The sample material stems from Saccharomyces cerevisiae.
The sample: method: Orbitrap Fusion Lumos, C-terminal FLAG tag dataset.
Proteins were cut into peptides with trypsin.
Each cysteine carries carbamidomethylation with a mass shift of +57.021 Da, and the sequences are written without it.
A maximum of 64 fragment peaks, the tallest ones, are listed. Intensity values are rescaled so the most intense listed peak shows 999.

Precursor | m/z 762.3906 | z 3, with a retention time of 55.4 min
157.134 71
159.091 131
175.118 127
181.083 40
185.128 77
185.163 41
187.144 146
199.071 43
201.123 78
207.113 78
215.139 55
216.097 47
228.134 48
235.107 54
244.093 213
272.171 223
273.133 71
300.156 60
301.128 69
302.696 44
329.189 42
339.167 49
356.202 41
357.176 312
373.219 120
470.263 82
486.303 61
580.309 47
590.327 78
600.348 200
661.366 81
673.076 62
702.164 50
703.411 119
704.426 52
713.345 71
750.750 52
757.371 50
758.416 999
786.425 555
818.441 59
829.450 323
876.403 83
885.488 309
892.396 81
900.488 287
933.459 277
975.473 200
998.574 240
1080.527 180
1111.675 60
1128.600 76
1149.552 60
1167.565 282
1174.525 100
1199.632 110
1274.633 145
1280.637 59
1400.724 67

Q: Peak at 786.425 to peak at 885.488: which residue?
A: With a residue mass of 99.068, valine (V) matches the gap of 99.063.

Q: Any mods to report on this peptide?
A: No modification to report.

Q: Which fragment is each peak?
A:
- 175.12: y1 +R
- 272.17: y2 +P
- 373.22: y3 +T
- 486.30: y4 +L
- 600.35: y5 +N
- 786.43: y6 +W
- 885.49: y7 +V
- 998.57: y8 +L
- 1111.68: y9 +I
- 244.09: b2 +NE
- 357.18: b3 +L
- 470.26: b4 +L
- 757.37: b7 +SEA
- 1174.53: b11
- 339.17: b3-H2O
- 216.10: a2
- 159.09: imm. W

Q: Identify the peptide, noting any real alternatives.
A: NELLSEAQSSDILVWNLTPR
Est. probability: 0.90

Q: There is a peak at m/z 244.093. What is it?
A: The m/z 244.093 peak is b2, meaning the first 2 residues (NE), charge 1+.

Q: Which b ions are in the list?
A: b2, b3, b4, b7 and b11.

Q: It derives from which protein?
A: Sulfate adenylyltransferase (MET3, P08536), residues 21 to 40.